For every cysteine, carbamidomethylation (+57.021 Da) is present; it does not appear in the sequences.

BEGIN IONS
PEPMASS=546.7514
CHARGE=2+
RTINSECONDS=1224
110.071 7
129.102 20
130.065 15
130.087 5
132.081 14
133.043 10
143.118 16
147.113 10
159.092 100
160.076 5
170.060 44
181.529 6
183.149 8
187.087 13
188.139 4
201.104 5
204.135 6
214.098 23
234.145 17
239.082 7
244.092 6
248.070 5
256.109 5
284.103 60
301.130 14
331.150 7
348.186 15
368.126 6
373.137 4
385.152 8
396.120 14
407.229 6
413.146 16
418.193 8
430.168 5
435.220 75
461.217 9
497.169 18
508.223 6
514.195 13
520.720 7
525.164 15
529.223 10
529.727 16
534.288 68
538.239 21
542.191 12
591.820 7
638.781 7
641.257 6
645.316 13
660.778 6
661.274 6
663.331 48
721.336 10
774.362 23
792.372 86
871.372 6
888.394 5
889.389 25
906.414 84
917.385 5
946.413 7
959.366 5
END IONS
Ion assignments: imm. W at 159.092; y7 at 792.372; y8 at 906.414; y4 at 435.220; y5 at 534.288; b2-NH3 at 284.103; y6 at 663.331; y8-NH3 at 889.389; y7-H2O at 774.362; precursor-NH3++ at 538.239; y1-H2O at 129.102; y2 at 234.145; b3-NH3 at 413.146; y3 at 348.186; b2 at 301.130; y6-H2O at 645.316; b4-NH3 at 542.191; y1 at 147.113; y4-NH3 at 418.193; int(NE) at 244.092; b5-NH3 at 641.257; y1-NH3 at 130.087; b3 at 430.168; int(NEE) at 373.137
Putative IDs:
  WNEEVSNSK, confident, 99%
Mods: none | Precursor error: -0.1 ppm | Backbone bonds with an ion: 8 of 8 | Residues whose order the peaks leave open: none

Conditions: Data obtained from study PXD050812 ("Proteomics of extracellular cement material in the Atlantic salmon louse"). The biological source of the sample is Lepeophtheirus salmonis. The study characterises major vault protein paralogues in the salmon louse and their expression across tissues. A single gel band at about 100 kDa from cement of adult female lice was analysed by proteomics to identify the protein. Recorded for this sample: material: cement (egg string material); time: adult female; extract: SDS-PAGE gel band at 100 kDa. Enzyme used for proteolysis: trypsin. Tandem mass spectra were obtained on Orbitrap Eclipse by means of HCD fragmentation.